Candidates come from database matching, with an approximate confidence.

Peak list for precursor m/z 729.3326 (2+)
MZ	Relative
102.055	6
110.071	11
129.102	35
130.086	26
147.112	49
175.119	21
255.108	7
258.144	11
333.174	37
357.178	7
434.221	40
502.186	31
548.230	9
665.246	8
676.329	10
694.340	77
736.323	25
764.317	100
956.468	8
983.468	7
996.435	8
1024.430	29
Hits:
#1 DRDDYVPYTGEK [0.99]
Molecular formula: C63H92N16O24 | Monoisotopic mass: 1456.6470 Da | Precursor mass error: +2.5 ppm | Bonds covered: 6 of 11 | Protein match: Tropomodulin-3 (Tmod3, Q9JHJ0) | Species: Mus musculus | Neutral mass: 1456.651 Da | Residues the ladder does not order: D1-D4, P7-Y8, G10-E11
Fragment ions:
m/z 147.112: y1
m/z 333.174: y3
m/z 434.221: y4
m/z 694.340: y6
m/z 956.468: y8
m/z 502.186: b4
m/z 665.246: b5
m/z 764.317: b6
m/z 1024.430: b8
m/z 129.102: y1-H2O
m/z 130.086: y1-NH3
m/z 258.144: y2-H2O
m/z 676.329: y6-H2O
m/z 255.108: b2-NH3
m/z 736.323: a6
m/z 996.435: a8
m/z 548.230: internal-PYTGE
m/z 102.055: E immonium

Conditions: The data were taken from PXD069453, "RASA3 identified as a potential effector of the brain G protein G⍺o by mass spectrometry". organism=Mus musculus. The sample: material: whole brain lysate immunoprecipitate; treatment: control IgG IP; extract: gel plug in-gel tryptic digest. Digestion enzyme: trypsin. Instrument: Q Exactive Plus.